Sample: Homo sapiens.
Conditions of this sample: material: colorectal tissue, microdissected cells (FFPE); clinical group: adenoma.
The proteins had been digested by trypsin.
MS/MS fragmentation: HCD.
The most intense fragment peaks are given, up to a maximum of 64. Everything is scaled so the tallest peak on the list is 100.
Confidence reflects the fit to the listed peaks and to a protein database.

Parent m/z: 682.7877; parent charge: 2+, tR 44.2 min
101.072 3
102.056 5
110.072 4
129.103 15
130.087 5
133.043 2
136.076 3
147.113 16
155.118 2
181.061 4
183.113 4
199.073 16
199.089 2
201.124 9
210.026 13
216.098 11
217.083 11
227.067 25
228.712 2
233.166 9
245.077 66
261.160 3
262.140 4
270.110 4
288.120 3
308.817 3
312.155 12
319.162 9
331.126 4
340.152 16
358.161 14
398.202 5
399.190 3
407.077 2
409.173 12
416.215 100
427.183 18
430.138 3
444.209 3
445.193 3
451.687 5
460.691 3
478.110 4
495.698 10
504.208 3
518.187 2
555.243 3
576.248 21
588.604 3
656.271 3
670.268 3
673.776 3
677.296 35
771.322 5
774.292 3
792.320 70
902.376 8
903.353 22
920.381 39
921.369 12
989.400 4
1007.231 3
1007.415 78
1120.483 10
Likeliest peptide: EDLSQDTC[+57.0215]PGDK
Assignment confidence: confident
Modifications: carbamidomethylation on C8
Formula: C53H85N15O25S
Theoretical neutral mass: 1363.5562 Da
Intensity explained: 84%
Bond coverage: 10 of 11
Protein's organism: Homo sapiens
Peak labels:
y4	416.215
y9	1007.415
y7	792.320
b2	245.077
y8	920.381
y6	677.296
b2-H2O	227.067
y8-NH3	903.353
y5	576.248
b4-H2O	427.183
y1	147.113
b3-H2O	340.152
y1-H2O	129.103
b3	358.161
int SQ	216.098
a2	217.083
y9-NH3^2	495.698
y3	319.162
int LS	201.124
y8-H2O	902.376
y8-H2O^2	451.687
y1-NH3	130.087
y4-H2O	398.202
b7-H2O	771.322
a1	102.056
int PGD	270.110
y2	262.140
y9-H2O	989.400
int SQD	331.126
int LS-H2O	183.113
p-H2O^2	673.776
b5-H2O	555.243
b6-H2O	670.268
y8^2	460.691
int C[+57.0215]PGD	430.138
y9^2	504.208
imm(Q)	101.072
int DLSQ	444.209
b4	445.193
y4-NH3	399.190
imm(C(cam))	133.043